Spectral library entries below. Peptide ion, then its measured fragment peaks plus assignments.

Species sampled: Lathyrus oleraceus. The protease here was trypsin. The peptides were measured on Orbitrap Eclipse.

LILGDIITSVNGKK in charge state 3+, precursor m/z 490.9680
120.081, int 30
129.102, int 12 = y1-18
130.086, int 6 = y1-17
136.075, int 3
147.113, int 9 = y1
169.134, int 3
171.113, int 5 = internal LG
181.500, int 3
186.124, int 3 = internal GK
199.181, int 90 = a2
201.123, int 11
205.097, int 3
219.149, int 3
227.176, int 24 = b2
233.165, int 3
258.145, int 4
275.208, int 3 = y2
283.140, int 6
286.140, int 60 = internal LGD
294.182, int 10
300.167, int 4 = internal NGK
332.140, int 4
332.230, int 8 = y3
334.142, int 3
353.219, int 3
354.202, int 3
371.230, int 31
381.217, int 3
399.225, int 30 = internal ILGD
405.177, int 3
423.756, int 4 = y8^2+
429.246, int 3 = y4-17
441.262, int 7
442.174, int 4
446.271, int 16 = y4
447.259, int 3
466.303, int 3
467.288, int 4
478.246, int 8
484.313, int 9 = a5
494.296, int 3 = b5-18
512.309, int 18 = b5
537.812, int 4 = y10^2+
545.342, int 10 = y5
566.324, int 10 = y11^2+
587.317, int 3
597.402, int 3 = a6
622.865, int 19 = y12^2+
625.392, int 5 = b6
632.374, int 31 = y6
633.367, int 5
656.411, int 5
691.397, int 3
715.411, int 5 = y7-18
716.397, int 7 = y7-17
733.421, int 100 = y7
784.461, int 4
828.494, int 3 = y8-18
829.482, int 4 = y8-17
834.415, int 7
846.504, int 62 = y8
959.588, int 10 = y9
1074.617, int 6 = y10
1131.636, int 17 = y11
ID confidence: firm

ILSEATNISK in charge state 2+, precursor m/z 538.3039
84.044, int 11 = immonium E-18
84.080, int 20 = immonium K-17
86.096, int 100 = immonium L/I
101.071, int 5
102.055, int 6 = immonium E
120.081, int 20
127.086, int 3
129.102, int 33 = y1-18
130.086, int 11 = y1-17
136.076, int 11
143.118, int 7
145.097, int 4 = internal AT-28
147.113, int 15 = y1
155.081, int 4 = internal AT-18
171.113, int 5
171.148, int 3
173.092, int 3 = internal AT
173.128, int 5 = internal LS-28
175.119, int 13
181.500, int 6
185.165, int 6
189.087, int 3 = internal SE-28
197.129, int 3
199.072, int 4 = internal SE-18
199.180, int 60 = a2
201.124, int 9 = internal LS
207.113, int 3
215.139, int 3
216.099, int 3 = internal TN
217.082, int 6 = internal SE
226.119, int 6
227.175, int 18 = b2
234.145, int 8 = y2
235.109, int 3
242.149, int 3
244.165, int 5
301.098, int 4
321.068, int 5
329.193, int 19
347.230, int 3 = y3
392.104, int 5
442.134, int 4
444.705, int 4
458.236, int 16
461.269, int 4 = y4
485.201, int 5
503.208, int 4
557.305, int 26
562.317, int 7 = y5
588.294, int 3
616.297, int 10
633.358, int 17 = y6
656.374, int 17
701.363, int 12
727.326, int 3
762.402, int 9 = y7
766.353, int 3
831.417, int 4 = y8-18
844.271, int 7
849.431, int 80 = y8
859.408, int 3
863.399, int 3
903.417, int 5
962.511, int 11 = y9
ID confidence: firm

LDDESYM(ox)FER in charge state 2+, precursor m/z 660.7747
120.080, int 8 = immonium F
129.102, int 12
136.075, int 7 = immonium Y
147.112, int 4
148.880, int 4
157.133, int 9
175.119, int 26 = y1
183.113, int 31
185.056, int 4
199.072, int 4 = internal ES-18
201.123, int 41 = a2
217.082, int 12 = internal ES
229.118, int 43 = b2
231.062, int 7 = internal DD
245.077, int 18 = internal DE
294.182, int 5
295.183, int 7
304.163, int 13 = y2
314.100, int 5 = internal DES-18
332.109, int 9 = internal DES
344.146, int 47 = b3
360.106, int 9 = internal DDE
427.185, int 6
429.126, int 5
444.220, int 5
445.196, int 7 = a4
451.231, int 33 = y3
473.188, int 5 = b4
504.319, int 4
505.324, int 8
506.325, int 8
528.711, int 6
534.269, int 16 = y4-64
598.267, int 34 = y4
603.323, int 5
603.823, int 14
607.288, int 4
643.324, int 4
643.817, int 8
697.333, int 40 = y5-64
708.345, int 4
761.330, int 55 = y5
784.365, int 81 = y6-64
830.357, int 6 = y6-18
848.364, int 100 = y6
850.425, int 4
863.451, int 5
865.459, int 5
895.396, int 10
913.408, int 34 = y7-64
959.396, int 7 = y7-18
977.404, int 35 = y7
980.475, int 6
1010.429, int 5
1028.434, int 68 = y8-64
1051.571, int 4
1074.427, int 8 = y8-18
1092.432, int 72 = y8
1092.700, int 4
1093.552, int 9
1108.578, int 4
1143.460, int 49 = y9-64
1189.447, int 9 = y9-18
1207.462, int 53 = y9
ID confidence: firm

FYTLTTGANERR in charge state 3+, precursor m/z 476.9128
102.055, int 1 = immonium E
120.081, int 42 = immonium F
129.102, int 3
130.086, int 2
136.076, int 34 = immonium Y
143.118, int 1
147.113, int 1
175.119, int 9 = y1
187.144, int 14 = internal TL-28
197.129, int 1 = internal TL-18
201.087, int 2
201.124, int 2
215.140, int 5 = internal TL
229.083, int 2
232.141, int 2
237.124, int 2 = internal YT-28
244.166, int 1
247.108, int 1 = internal YT-18
265.119, int 2 = internal YT
283.145, int 35 = a2
298.183, int 1
311.140, int 5 = b2
331.221, int 7 = y2
351.687, int 2 = y6^2+
358.125, int 4
369.200, int 6
393.698, int 1 = y7-17^2+
394.177, int 2 = b3-18
402.211, int 6 = y7^2+
412.188, int 2 = b3
425.888, int 1
430.723, int 1
444.224, int 1 = y8-17^2+
452.734, int 22 = y8^2+
467.742, int 1
471.212, int 1
482.284, int 6
509.276, int 23 = y9^2+
537.788, int 8
542.281, int 1
542.780, int 1
546.265, int 2
550.795, int 7 = y10-18^2+
557.284, int 2 = y4-17
559.800, int 100 = y10^2+
564.793, int 10
568.290, int 1
595.367, int 5
628.316, int 1 = y5-17
632.326, int 15 = y11-18^2+
641.332, int 28 = y11^2+
647.310, int 2
685.337, int 7 = y6-17
702.363, int 3 = y6
724.408, int 3
730.347, int 2
748.359, int 2
786.385, int 6 = y7-17
803.411, int 3 = y7
844.422, int 2
887.431, int 9 = y8-17
904.458, int 4 = y8
944.480, int 2
962.487, int 2
ID confidence: firm

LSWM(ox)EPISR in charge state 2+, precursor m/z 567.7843
84.044, int 6 = immonium E-18
84.081, int 6
86.096, int 23 = immonium L/I
120.081, int 13
122.081, int 24
127.087, int 5
129.102, int 14
130.065, int 6
130.086, int 6
132.081, int 5
136.076, int 11
141.102, int 11
147.113, int 8
159.092, int 62 = immonium W
169.097, int 8
170.060, int 8
171.113, int 6
173.129, int 15 = a2
175.119, int 14 = y1
186.124, int 50
187.087, int 6
187.144, int 22
201.124, int 13 = b2
214.119, int 15
215.139, int 13
218.150, int 6
246.124, int 15 = internal SW-28
253.097, int 13
262.151, int 14 = y2
274.118, int 13 = internal SW
277.086, int 8 = internal M(ox)E
297.156, int 9
331.233, int 5
334.123, int 10 = internal WM(ox)
369.193, int 11 = b3-18
374.686, int 4 = y6^2+
387.202, int 5 = b3
427.214, int 25
431.139, int 5
435.723, int 6
459.214, int 34 = y7-17^2+
459.293, int 9
463.165, int 5 = internal WM(ox)E
467.727, int 43 = y7^2+
472.288, int 100 = y4
479.243, int 8 = y8-64^2+
511.241, int 12 = y8^2+
534.238, int 6 = b4
535.786, int 11 = prec-64^2+
558.793, int 5
583.321, int 11 = y5-18
601.330, int 82 = y5
657.350, int 5
684.366, int 35 = y6-64
730.349, int 5 = y6-18
748.364, int 88 = y6
769.422, int 6
870.444, int 24 = y7-64
909.441, int 7
934.442, int 29 = y7
957.480, int 12 = y8-64
1003.455, int 6
1021.474, int 21 = y8
1031.460, int 5
ID confidence: firm

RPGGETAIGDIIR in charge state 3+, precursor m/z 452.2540
110.071, int 2
120.081, int 13
129.102, int 4
136.075, int 2
147.113, int 2
157.133, int 2
158.092, int 2 = y1-17
171.113, int 2 = internal IG
173.129, int 4
175.119, int 15 = y1
199.180, int 2
201.123, int 3
207.113, int 3
217.097, int 2
227.103, int 2
233.165, int 7
235.108, int 2
254.161, int 3 = b2
261.160, int 2
271.177, int 5 = y2-17
277.142, int 2
278.664, int 3
286.141, int 5 = internal IGD
288.135, int 3
288.204, int 7 = y2
290.646, int 7 = b6-18^2+
312.168, int 4
326.165, int 6 = b7-18^2+
329.193, int 2
335.171, int 3 = b7^2+
343.714, int 2 = y6^2+
368.204, int 3 = b4
384.262, int 1 = y3-17
399.223, int 2 = internal IGDI
401.288, int 26 = y3
459.269, int 2
469.254, int 4 = a5
497.249, int 12 = b5
499.299, int 7
516.316, int 14 = y4
553.274, int 1
554.271, int 5
556.320, int 9
570.302, int 8 = a6
573.337, int 100 = y5
580.286, int 19 = b6-18
590.328, int 2
597.310, int 4
598.296, int 22 = b6
623.329, int 3
624.312, int 2
625.311, int 6
641.339, int 37 = a7
643.355, int 13
651.323, int 6 = b7-18
669.334, int 62 = b7
686.421, int 28 = y6
703.412, int 4
754.423, int 3 = a8
756.438, int 5
757.458, int 5 = y7
782.418, int 2 = b8
790.425, int 3
954.465, int 2 = b10
ID confidence: firm